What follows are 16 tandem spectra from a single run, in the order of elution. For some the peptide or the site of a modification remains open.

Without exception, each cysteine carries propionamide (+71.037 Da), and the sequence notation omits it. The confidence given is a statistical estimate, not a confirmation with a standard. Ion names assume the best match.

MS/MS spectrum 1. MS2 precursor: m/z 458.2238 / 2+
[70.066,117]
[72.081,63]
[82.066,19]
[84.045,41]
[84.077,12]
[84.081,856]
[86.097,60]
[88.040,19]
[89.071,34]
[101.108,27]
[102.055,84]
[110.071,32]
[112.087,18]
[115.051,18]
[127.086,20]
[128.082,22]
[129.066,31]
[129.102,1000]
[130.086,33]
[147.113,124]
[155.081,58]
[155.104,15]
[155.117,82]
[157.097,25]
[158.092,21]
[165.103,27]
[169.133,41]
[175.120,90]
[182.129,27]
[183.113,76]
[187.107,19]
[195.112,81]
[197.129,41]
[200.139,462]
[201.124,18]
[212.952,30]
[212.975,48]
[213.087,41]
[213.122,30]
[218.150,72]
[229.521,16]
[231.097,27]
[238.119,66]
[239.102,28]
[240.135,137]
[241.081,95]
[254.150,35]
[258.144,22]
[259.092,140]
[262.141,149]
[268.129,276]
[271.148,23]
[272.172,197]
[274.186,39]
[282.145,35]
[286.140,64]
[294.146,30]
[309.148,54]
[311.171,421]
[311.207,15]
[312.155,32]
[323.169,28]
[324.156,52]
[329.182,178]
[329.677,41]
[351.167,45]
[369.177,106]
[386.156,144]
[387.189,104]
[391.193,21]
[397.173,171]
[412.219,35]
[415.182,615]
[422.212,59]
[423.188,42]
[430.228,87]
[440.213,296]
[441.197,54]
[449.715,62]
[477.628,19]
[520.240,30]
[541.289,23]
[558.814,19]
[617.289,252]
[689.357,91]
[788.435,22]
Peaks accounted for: -
Suggested sequence: no peptide assigned
Precursor neutral mass: 914.433 Da

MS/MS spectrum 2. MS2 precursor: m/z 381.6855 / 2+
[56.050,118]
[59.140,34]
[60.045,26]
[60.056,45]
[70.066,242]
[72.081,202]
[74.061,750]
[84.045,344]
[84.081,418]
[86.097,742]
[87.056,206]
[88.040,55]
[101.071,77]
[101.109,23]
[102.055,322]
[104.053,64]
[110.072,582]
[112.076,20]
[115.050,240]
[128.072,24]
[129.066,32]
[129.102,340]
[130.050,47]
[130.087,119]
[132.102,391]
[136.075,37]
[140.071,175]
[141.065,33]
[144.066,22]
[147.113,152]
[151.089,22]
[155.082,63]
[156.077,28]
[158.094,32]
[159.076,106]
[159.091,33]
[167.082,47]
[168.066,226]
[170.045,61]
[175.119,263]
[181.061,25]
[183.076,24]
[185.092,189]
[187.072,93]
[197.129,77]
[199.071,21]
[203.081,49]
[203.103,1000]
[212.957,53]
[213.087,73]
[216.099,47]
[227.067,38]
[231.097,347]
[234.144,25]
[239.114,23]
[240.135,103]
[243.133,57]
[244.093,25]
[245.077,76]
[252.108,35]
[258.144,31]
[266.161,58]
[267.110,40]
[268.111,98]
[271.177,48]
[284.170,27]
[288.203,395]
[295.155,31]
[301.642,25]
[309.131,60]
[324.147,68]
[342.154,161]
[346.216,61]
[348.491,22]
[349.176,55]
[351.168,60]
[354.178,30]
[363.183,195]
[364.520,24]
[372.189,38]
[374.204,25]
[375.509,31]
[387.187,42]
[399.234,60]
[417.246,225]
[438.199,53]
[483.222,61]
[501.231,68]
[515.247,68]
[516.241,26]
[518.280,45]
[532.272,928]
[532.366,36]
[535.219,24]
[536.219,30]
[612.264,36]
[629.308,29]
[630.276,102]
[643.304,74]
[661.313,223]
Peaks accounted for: -
Suggested sequence: none found
Precursor neutral mass: 761.356 Da

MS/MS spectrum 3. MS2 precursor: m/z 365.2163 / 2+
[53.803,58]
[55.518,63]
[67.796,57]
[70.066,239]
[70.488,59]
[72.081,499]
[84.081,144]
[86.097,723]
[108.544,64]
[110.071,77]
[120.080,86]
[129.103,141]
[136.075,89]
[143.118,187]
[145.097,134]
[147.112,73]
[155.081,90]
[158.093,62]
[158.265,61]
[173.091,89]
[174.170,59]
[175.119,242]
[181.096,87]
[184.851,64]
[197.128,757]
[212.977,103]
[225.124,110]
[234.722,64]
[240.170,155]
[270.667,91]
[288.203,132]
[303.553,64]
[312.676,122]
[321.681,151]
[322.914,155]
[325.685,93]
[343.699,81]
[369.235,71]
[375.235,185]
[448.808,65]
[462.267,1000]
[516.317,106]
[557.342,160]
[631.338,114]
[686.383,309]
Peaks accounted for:
175.119 → y1 +R
288.203 → y2 +L
375.235 → y3 +S
462.267 → y4 +S
158.093 → y1-NH3
143.118 → a2
240.170 → a3
70.066 → Imm-P
86.097 → Imm-L/I
Suggested sequence: GLPSSLR
P(correct): 45%
Competing matches: GIPSSLR, probability 5%; none of these, probability 50%
These differ only by I and L, which have the same mass.
Precursor neutral mass: 728.418 Da

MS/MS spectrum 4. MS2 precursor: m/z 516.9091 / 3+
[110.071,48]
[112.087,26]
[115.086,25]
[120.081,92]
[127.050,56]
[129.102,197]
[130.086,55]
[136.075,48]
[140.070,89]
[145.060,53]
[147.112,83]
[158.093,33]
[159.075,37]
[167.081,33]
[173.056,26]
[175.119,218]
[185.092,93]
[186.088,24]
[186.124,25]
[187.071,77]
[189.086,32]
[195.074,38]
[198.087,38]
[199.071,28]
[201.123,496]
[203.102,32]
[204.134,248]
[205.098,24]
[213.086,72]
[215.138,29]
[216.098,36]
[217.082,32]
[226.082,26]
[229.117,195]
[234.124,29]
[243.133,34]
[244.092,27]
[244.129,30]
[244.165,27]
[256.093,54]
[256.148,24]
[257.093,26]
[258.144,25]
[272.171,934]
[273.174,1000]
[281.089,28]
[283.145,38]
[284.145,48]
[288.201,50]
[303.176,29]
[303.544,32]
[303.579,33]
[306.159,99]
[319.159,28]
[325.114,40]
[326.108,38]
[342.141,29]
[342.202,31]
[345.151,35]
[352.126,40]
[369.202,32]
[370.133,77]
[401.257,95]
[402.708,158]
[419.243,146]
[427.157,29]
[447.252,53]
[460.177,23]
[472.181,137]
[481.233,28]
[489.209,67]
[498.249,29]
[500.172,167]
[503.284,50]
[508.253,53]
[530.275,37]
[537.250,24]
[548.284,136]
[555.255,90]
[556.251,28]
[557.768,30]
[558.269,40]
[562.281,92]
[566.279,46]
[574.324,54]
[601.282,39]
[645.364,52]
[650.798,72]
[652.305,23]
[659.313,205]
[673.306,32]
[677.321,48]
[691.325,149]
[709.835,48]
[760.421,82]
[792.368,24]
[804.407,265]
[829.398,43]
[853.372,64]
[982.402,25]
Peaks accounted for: -
Suggested sequence: none found
Precursor neutral mass: 1547.705 Da

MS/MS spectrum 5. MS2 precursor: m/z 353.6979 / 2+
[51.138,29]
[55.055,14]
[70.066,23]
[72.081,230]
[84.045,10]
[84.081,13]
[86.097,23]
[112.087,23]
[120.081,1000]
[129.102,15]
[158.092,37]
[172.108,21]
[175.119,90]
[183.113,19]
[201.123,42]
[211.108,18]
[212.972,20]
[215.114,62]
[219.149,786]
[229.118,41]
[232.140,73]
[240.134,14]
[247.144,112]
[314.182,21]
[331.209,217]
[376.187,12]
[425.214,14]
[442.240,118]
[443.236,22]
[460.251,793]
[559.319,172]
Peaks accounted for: -
Suggested sequence: unknown
Precursor neutral mass: 705.381 Da

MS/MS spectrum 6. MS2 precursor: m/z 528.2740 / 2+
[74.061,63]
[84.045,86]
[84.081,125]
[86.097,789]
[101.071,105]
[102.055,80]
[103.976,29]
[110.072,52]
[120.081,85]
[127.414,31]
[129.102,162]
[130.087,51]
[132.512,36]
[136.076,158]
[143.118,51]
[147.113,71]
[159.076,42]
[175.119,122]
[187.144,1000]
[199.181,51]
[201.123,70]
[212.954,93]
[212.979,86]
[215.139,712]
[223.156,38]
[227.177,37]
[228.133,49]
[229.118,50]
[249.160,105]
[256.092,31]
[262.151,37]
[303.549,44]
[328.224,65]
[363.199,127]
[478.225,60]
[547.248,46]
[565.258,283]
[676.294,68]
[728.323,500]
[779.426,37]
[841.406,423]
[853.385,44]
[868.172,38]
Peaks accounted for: -
Suggested sequence: not identified
Precursor neutral mass: 1054.533 Da

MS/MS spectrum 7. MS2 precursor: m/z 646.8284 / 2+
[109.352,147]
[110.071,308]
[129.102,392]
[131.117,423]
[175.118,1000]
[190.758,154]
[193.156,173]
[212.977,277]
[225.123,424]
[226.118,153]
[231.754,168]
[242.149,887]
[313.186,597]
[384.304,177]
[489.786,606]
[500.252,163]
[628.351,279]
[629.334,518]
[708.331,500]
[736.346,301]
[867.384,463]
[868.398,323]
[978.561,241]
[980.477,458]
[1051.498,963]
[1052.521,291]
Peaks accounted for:
736.346 → y7
867.384 → y8 +M
980.477 → y9 +I
1051.498 → y10 +A
242.149 → b2 +IQ
313.186 → b3 +A
129.102 → y1-H2O
225.123 → b2-NH3
Suggested sequence: IQAIMSQAESSK
P(correct): 90%
Modified residues: none; Monoisotopic mass: 1291.6442 Da; Backbone bonds with an ion: 4 of 11; Precursor neutral mass: 1291.642 Da

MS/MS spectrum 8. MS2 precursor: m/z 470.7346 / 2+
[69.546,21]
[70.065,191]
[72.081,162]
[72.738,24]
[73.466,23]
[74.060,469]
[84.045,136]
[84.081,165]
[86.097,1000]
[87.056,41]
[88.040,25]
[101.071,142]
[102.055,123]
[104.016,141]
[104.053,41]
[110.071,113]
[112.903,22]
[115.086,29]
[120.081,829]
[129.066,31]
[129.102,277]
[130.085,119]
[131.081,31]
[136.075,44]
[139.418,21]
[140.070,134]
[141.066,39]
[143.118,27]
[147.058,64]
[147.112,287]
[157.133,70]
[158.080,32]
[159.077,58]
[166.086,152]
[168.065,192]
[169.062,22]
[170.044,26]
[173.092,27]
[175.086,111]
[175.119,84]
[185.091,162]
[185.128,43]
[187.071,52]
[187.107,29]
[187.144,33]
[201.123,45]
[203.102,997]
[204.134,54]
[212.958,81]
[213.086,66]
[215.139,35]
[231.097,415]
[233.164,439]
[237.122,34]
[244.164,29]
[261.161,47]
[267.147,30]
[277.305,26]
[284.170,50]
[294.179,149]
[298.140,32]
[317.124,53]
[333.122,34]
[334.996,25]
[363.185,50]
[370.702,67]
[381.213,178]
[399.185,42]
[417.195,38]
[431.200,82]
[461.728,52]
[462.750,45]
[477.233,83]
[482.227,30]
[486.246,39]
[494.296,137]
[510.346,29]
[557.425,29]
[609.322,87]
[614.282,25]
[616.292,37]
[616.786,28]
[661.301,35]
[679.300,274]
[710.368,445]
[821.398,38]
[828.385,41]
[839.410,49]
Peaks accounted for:
147.112 → y1 +K
294.179 → y2 +F
381.213 → y3 +S
494.296 → y4 +L
609.322 → y5 +D
710.368 → y6 +T
839.410 → y7 +E
231.097 → b2 +TE
129.102 → y1-H2O
130.085 → y1-NH3
821.398 → y7-H2O
213.086 → b2-H2O
74.060 → a1
203.102 → a2
461.728 → prec-H2O 2+
201.123 → int LS
417.195 → int TDLS
84.045 → Imm-E-H2O
84.081 → Imm-K-NH3
86.097 → Imm-L/I
88.040 → Imm-D
102.055 → Imm-E
120.081 → Imm-F
Suggested sequence: TETDLSFK
P(correct): 98%
Modified residues: none; Monoisotopic mass: 939.4549 Da; Backbone bonds with an ion: 7 of 7; Precursor neutral mass: 939.455 Da

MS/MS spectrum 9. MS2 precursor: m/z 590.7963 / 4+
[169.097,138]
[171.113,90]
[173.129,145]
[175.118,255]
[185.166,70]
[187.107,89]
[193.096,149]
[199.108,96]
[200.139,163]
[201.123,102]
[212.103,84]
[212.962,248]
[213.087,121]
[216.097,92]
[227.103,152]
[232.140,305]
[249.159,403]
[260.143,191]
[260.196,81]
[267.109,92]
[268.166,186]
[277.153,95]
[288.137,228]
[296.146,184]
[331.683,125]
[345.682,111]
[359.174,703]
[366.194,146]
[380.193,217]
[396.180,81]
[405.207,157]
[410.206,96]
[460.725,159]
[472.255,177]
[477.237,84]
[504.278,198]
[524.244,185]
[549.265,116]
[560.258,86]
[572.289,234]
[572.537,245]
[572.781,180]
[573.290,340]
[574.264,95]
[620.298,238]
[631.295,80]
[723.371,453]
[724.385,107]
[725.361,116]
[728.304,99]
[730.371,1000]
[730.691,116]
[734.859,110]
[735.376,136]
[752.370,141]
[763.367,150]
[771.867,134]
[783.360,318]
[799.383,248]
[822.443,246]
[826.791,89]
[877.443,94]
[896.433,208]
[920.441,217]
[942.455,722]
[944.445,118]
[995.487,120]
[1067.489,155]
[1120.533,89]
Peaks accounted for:
175.118 → y1 +R
944.445 → y9
288.137 → b2 +LC
359.174 → b3 +A
472.255 → b4 +L
1120.533 → b10
260.143 → a2
Suggested sequence: LCALLYGDAEKPAESSGSQPPR
P(correct): 45%
Competing matches: none of these, probability 55%
Precursor neutral mass: 2359.156 Da
Likely interfering peptide: APELGHGVEGGNVAKPDPEVTER/4 at m/z 590.30, with b2 169.097, y3 405.207, y4 504.278, y6 730.371, y8 942.455

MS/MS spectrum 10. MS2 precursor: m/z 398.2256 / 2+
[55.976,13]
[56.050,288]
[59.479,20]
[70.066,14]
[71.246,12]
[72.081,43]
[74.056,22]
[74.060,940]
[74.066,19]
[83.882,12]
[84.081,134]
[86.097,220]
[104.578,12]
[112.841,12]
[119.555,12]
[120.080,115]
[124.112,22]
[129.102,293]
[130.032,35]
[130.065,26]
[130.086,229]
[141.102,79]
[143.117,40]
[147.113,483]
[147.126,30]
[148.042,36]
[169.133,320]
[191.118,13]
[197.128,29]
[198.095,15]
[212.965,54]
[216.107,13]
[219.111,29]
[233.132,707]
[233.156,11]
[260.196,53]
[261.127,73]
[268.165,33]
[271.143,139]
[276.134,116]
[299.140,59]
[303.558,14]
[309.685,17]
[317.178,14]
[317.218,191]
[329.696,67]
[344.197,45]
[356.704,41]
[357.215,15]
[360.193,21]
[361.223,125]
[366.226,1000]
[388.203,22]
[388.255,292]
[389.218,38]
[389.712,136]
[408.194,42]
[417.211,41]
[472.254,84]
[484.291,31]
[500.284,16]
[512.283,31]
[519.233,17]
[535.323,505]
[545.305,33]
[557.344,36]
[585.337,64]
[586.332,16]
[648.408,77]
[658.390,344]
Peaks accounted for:
147.113 → y1 +K
260.196 → y2 +I
317.218 → y3 +G
388.255 → y4 +A
535.323 → y5 +F
268.165 → y5 2+
648.408 → y6 +I
261.127 → b2 +M(ox)I
408.194 → b3 +F
129.102 → y1-H2O
130.086 → y1-NH3
197.128 → b2-CH4SO
344.197 → b3-CH4SO
472.254 → b5-CH4SO
585.337 → b6-CH4SO
233.132 → a2
366.226 → prec-CH4SO 2+
389.218 → prec-H2O 2+
389.712 → prec-NH3 2+
276.134 → int FAG
84.081 → Imm-K-NH3
86.097 → Imm-L/I
120.080 → Imm-F
Suggested sequence: M(ox)IFAGIK
P(correct): 95%
Modified residues: oxidation on M1; Monoisotopic mass: 794.4360 Da; Backbone bonds with an ion: 6 of 6; Precursor neutral mass: 794.437 Da

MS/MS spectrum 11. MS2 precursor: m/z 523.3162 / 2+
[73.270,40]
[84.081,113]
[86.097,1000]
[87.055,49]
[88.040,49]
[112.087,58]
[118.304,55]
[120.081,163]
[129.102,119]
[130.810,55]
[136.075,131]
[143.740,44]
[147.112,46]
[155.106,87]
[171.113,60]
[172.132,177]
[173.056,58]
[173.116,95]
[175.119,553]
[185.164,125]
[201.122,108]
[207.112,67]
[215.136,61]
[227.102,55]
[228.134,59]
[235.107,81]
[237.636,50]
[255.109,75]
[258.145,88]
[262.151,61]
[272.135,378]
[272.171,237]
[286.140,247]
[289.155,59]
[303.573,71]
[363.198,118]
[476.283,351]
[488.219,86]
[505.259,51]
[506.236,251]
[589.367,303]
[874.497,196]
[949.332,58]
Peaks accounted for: -
Suggested sequence: not identified
Precursor neutral mass: 1044.618 Da

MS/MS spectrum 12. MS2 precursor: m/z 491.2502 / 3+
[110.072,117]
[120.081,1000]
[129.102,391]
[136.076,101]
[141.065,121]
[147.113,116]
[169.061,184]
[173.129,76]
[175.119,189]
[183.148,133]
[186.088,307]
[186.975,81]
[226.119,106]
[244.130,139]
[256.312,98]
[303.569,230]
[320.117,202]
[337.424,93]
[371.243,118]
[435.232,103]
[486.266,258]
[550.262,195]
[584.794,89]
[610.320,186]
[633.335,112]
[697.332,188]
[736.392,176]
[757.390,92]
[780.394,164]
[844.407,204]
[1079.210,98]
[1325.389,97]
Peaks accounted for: -
Suggested sequence: no confident match
Precursor neutral mass: 1470.729 Da

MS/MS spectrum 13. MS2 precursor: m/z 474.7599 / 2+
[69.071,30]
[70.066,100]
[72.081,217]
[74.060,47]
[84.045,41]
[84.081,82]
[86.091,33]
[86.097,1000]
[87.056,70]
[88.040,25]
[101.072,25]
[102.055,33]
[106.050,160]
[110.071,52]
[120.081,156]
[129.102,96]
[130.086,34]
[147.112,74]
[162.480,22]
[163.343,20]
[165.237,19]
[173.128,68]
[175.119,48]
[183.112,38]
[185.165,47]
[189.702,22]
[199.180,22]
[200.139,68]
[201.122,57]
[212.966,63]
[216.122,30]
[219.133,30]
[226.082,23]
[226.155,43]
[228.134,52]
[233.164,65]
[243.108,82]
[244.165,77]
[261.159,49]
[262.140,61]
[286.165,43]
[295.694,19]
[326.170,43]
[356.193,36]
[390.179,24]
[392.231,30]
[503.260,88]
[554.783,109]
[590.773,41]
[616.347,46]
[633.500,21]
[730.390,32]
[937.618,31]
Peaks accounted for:
106.050 → y1 +S
219.133 → y2 +I
261.159 → b2 +LF
503.260 → b4 +NQ
616.347 → b5 +I
730.390 → b6 +N
88.040 → y1-H2O
201.122 → y2-H2O
233.164 → a2
200.139 → int IN-CO
228.134 → int IN
243.108 → int NQ
356.193 → int NQI
390.179 → int FNQ
84.045 → Imm-Q-NH3
86.097 → Imm-L/I
87.056 → Imm-N
101.072 → Imm-Q
120.081 → Imm-F
Suggested sequence: LFNQINIS
P(correct): 75%
Competing matches: none of these, probability 25%
Precursor neutral mass: 947.505 Da

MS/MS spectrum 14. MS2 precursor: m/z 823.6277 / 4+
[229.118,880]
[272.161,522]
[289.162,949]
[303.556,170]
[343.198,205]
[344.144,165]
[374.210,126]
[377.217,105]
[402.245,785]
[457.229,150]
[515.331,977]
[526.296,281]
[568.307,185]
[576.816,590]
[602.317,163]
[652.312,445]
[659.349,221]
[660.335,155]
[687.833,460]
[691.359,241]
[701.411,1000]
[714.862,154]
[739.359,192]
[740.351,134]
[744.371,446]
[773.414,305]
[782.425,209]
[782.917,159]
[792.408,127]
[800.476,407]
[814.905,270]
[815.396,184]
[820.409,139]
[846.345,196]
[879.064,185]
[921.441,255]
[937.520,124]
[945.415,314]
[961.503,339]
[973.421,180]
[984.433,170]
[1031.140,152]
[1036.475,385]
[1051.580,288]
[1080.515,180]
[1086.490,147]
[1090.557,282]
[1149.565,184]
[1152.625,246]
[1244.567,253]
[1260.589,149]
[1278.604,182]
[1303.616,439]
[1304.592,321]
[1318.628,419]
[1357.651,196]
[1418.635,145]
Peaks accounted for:
691.359 → y6
820.409 → y7 +E
921.441 → y8 +T
1036.475 → y9 +D
1149.565 → y10 +I
1278.604 → y11 +E
1260.589 → y22 2+
879.064 → y23 3+ +D
229.118 → b2 +ID
457.229 → b4 +LD
602.317 → y5-H2O
687.833 → y12-NH3 2+
1080.515 → y19-NH3 2+
344.144 → int DLD
Suggested sequence: IDLDAEDEDVQDAREDALEIDTEASEEKK
P(correct): 90%
Modified residues: none; Monoisotopic mass: 3290.4798 Da; Backbone bonds with an ion: 10 of 28; Precursor neutral mass: 3290.482 Da

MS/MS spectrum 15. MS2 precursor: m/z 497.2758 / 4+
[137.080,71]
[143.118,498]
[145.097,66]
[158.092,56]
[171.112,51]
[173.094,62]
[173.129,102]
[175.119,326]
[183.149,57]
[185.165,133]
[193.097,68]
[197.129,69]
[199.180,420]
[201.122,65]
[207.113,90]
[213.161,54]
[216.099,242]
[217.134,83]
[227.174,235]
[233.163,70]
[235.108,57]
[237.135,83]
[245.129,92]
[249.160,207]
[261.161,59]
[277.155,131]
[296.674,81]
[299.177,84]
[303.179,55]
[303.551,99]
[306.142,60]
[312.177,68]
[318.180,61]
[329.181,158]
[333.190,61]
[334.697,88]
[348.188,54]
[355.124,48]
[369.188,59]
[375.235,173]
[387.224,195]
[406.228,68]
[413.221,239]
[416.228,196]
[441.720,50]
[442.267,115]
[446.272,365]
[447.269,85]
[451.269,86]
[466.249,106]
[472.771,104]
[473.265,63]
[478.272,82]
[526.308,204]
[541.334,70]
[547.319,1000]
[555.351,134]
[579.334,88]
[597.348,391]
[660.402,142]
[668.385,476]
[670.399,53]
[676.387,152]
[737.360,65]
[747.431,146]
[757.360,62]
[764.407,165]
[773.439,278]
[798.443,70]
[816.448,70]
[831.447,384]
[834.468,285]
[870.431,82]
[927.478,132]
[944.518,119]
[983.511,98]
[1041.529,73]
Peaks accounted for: -
Suggested sequence: no confident match
Precursor neutral mass: 1985.074 Da
A peptide near this m/z would explain some peaks: LISQIVSSITASLR/3 at m/z 496.63, with y1 175.119, b2 227.174, y3 375.235, b4 442.267, y4 446.272, y5 547.319, b5 555.351, y6 660.402, y7 747.431, y8 834.468

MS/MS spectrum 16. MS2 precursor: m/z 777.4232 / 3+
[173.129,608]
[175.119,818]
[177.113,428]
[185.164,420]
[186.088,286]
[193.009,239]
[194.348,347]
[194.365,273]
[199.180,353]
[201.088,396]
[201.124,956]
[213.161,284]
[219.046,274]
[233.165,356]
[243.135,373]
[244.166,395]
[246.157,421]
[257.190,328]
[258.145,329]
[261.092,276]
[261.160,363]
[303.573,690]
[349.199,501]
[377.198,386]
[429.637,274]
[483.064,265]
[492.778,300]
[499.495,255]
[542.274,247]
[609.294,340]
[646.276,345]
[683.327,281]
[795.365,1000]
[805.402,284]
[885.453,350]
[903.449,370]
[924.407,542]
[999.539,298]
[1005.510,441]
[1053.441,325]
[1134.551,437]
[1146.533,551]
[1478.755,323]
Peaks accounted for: -
Suggested sequence: unassigned
Precursor neutral mass: 2329.248 Da

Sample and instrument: The material is from Bos taurus. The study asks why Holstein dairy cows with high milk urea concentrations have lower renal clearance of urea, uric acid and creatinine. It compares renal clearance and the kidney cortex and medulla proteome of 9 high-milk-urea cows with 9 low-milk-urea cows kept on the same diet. Conditions of this sample: strain: German Holstein; material: kidney cortex and medulla; medium: total mixed ration, 15% crude protein. Protein digestion was performed with trypsin. Tandem mass spectra were obtained on Q Exactive HF.